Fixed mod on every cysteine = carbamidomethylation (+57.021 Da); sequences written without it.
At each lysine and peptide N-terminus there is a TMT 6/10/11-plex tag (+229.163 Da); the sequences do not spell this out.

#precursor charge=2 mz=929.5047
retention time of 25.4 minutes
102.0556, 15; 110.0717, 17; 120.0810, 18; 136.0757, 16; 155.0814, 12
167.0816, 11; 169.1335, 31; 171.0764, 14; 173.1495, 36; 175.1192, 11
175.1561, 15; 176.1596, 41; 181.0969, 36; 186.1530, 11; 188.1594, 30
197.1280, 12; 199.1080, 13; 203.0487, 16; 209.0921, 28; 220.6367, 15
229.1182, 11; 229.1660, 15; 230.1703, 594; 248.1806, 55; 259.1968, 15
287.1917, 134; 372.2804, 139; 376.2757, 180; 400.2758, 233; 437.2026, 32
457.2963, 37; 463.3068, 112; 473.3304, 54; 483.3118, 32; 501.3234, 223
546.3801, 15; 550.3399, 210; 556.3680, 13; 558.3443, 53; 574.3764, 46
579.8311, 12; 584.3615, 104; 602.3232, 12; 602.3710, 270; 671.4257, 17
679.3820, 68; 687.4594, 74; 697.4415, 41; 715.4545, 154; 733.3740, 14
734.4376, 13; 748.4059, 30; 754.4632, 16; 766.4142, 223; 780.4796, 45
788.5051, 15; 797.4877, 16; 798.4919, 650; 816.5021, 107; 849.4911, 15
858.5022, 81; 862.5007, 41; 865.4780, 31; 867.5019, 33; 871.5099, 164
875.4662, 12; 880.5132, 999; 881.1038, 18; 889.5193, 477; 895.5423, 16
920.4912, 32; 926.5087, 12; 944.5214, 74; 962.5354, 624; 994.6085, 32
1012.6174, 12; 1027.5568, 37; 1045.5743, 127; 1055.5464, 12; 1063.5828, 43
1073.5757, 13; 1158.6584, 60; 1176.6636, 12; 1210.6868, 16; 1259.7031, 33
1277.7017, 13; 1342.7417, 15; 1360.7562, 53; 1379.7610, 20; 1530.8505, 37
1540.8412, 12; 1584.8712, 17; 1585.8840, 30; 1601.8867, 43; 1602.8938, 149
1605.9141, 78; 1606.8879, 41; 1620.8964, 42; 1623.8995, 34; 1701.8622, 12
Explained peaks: 376.2757 [y1 +K], 463.3068 [y2 +S], 550.3399 [y3 +S], 679.3820 [y4 +E], 766.4142 [y5 +S], 865.4780 [y6 +V], 962.5354 [y7 +P], 287.1917 [b1 +G], 400.2758 [b2 +L], 501.3234 [b3 +T], 602.3710 [b4 +T], 715.4545 [b5 +L], 748.4059 [y5-H2O], 944.5214 [y7-H2O], 1045.5743 [y8-H3PO4], 1158.6584 [y9-H3PO4], 579.8311 [y9-H3PO4++], 1259.7031 [y10-H3PO4], 1360.7562 [y11-H3PO4], 483.3118 [b3-H2O], 584.3615 [b4-H2O], 697.4415 [b5-H2O], 798.4919 [b6-H3PO4], 895.5423 [b7-H3PO4], 994.6085 [b8-H3PO4], 1210.6868 [b10-H3PO4], 259.1968 [a1], 372.2804 [a2], 473.3304 [a3], 574.3764 [a4], 687.4594 [a5], 880.5132 [precursor-H3PO4++], 920.4912 [precursor-H2O++], 169.1335 [internal-PV-CO], 197.1280 [internal-PV], 102.0556 [imm. E], 230.1703 [whole tag]
Candidates, best first:
1) GLTTLT[Phospho]PVSESSK, probability 99%
PTMs: phosphorylation on T6
Formula: C72[13C]8H139N16[15N]2O29P
Explained intensity: 71%
Taxon: Mus musculus
Neutral mass: 1856.995 Da

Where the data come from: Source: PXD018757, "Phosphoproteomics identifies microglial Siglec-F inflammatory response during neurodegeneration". The sample was obtained from Mus musculus. Conditions of this sample: method: TMT labelled, phosphopeptide enrichment, LC-MS/MS. Protein digestion was performed with trypsin. The method of fragmentation was HCD.